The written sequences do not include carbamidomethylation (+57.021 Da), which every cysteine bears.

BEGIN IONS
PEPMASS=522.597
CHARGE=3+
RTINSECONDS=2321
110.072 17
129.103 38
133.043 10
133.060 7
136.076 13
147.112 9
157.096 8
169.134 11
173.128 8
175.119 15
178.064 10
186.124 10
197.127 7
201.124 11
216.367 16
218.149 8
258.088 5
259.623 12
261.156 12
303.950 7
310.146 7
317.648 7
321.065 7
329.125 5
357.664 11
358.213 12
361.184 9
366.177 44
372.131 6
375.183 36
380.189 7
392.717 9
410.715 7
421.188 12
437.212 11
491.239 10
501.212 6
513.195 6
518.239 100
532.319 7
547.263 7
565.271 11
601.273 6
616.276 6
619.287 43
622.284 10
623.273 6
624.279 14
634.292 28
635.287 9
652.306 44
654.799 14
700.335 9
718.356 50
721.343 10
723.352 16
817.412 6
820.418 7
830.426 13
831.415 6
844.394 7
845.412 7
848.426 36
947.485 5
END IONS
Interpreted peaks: y1 = 147.112; y2 = 261.156; y3 = 421.188; y4 = 518.239; y4^2 = 259.623; y5 = 619.287; y5^2 = 310.146; y6 = 718.356; y7 = 817.412; b3 = 380.189; b4 = 437.212; b5 = 565.271; b6 = 652.306; b7^2 = 375.183; b8 = 848.426; b9 = 947.485; y1-H2O = 129.103; y4-NH3 = 501.212; y5-H2O = 601.273; y6-H2O = 700.335; b5-H2O = 547.263; b6-H2O = 634.292; b6-NH3 = 635.287; b6-H2O^2 = 317.648; b7-H2O^2 = 366.177; b8-H2O = 830.426; PV-CO internal = 169.134; VT-CO internal = 173.128; PV internal = 197.127; VT internal = 201.124; PC internal = 258.088; PCN internal = 372.131; immonium H = 110.072; immonium C(cam) = 133.043
Suggested sequence: ELHGQSPVVTPCNK [secure]
Mods: only the fixed ones | Monoisotopic mass: 1564.7668 Da | Matched intensity: 69% | Bond coverage: 11 of 13 | Protein match: Cleavage and polyadenylation specificity factor subunit 6 (Cpsf6, Q6NVF9) | Residues: 148-161 | Order not fixed by the main ion series: E1-H3

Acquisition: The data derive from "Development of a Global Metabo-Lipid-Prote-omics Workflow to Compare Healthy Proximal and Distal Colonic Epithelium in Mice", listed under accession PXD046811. The sample originates from Mus musculus. Conditions of this sample: genotype: wild type; health: healthy. Protease for the digest: trypsin. Instrument and fragmentation method: Q Exactive HF-X, HCD.